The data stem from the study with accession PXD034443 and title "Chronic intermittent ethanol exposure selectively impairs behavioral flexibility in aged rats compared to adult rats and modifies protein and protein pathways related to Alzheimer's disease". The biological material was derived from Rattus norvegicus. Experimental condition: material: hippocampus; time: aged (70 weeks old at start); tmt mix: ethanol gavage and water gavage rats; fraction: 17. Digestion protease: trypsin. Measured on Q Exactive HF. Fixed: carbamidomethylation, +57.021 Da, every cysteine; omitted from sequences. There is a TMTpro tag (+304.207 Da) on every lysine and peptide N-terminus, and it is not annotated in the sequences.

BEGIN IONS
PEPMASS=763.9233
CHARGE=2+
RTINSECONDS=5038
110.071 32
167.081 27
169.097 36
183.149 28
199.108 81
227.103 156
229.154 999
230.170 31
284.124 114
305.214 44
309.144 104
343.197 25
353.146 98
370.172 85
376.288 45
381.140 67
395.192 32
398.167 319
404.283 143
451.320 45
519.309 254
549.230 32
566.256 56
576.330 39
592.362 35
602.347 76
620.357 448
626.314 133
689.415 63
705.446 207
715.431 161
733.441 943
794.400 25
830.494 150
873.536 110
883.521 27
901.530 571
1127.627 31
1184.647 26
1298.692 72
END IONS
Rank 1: VDTLPAPEGNPL, 0.99
Mods: only the fixed ones
Mass error: +0.5 ppm
Bonds covered: 9 of 11
Protein's organism: Rattus norvegicus
Observed mass: 1525.832 Da
Order not fixed by the main ion series: P7-E8, P11-L12
Peak annotations:
169.097,int. PA
199.108,int. PE-CO
227.103,int. PE
229.154,y2
284.124,int. PEG
305.214,intact tag
343.197,y3
376.288,a1
395.192,int. PAPE
398.167,int. PEGN
404.283,b1
519.309,b2
566.256,int. PAPEGN
592.362,a3
602.347,b3-H2O
620.357,b3
626.314,y6
705.446,a4
715.431,b4-H2O
733.441,b4
794.400,y8
830.494,b5
873.536,a6
883.521,b6-H2O
901.530,b6
1127.627,b8
1184.647,b9
1298.692,b10